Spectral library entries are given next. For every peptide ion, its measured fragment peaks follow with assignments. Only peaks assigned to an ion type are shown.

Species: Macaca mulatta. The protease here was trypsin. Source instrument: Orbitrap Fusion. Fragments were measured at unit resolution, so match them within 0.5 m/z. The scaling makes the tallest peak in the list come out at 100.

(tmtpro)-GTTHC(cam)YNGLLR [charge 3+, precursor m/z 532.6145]
(351.2 32) b4 2+; (431.2 74) b5 2+; (448.2 14) y7 2+; (458.3 39) y4; (463.2 11) b2
(512.7 30) b6 2+; (516.7 38) y8 2+; (527.0 47) prec-H2O 3+; (546.3 32) b3-H2O; (564.3 91) b3
(565.3 18) b3 iso1; (570.2 27) b7 2+; (572.3 42) y5; (598.2 14) b8 2+; (654.8 23) b9 2+
(701.4 57) b4; (702.4 13) b4 iso1; (711.3 17) b10 2+; (735.4 100) y6; (895.4 100) y7
(896.4 73) y7 iso1
ID confidence: 99%